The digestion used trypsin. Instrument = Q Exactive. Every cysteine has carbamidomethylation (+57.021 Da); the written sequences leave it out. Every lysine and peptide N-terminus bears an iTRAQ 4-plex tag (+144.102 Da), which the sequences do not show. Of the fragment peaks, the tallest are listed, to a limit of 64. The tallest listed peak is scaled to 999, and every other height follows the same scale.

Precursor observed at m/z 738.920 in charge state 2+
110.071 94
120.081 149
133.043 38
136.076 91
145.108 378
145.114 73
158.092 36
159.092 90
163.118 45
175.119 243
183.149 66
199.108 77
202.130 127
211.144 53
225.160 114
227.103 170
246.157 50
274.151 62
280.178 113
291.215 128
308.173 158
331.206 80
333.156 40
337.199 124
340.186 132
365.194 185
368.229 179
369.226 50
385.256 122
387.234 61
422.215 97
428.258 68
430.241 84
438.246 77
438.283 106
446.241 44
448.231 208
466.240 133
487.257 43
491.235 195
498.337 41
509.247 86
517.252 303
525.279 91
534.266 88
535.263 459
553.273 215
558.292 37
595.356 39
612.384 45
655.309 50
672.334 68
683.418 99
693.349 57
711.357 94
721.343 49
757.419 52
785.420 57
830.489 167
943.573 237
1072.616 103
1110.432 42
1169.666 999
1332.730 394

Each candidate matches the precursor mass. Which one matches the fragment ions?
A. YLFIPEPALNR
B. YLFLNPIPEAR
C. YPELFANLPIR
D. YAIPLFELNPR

Candidate C.

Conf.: 99%
Marked peaks: 120.081 = imm F, 136.076 = imm Y, 145.108 = tag ion, 158.092 = y1-NH3, 175.119 = y1, 280.178 = a1, 308.173 = b1, 333.156 = int. FAN, 340.186 = int. PEL, 368.229 = y3-NH3, 385.256 = y3, 446.241 = int. LFAN, 487.257 = int. PELF, 498.337 = y4, 534.266 = b3, 558.292 = int. PELFA, 595.356 = y5-NH3, 612.384 = y5, 672.334 = int. PELFAN, 683.418 = y6, 830.489 = y7, 943.573 = y8, 1072.616 = y9, 1169.666 = y10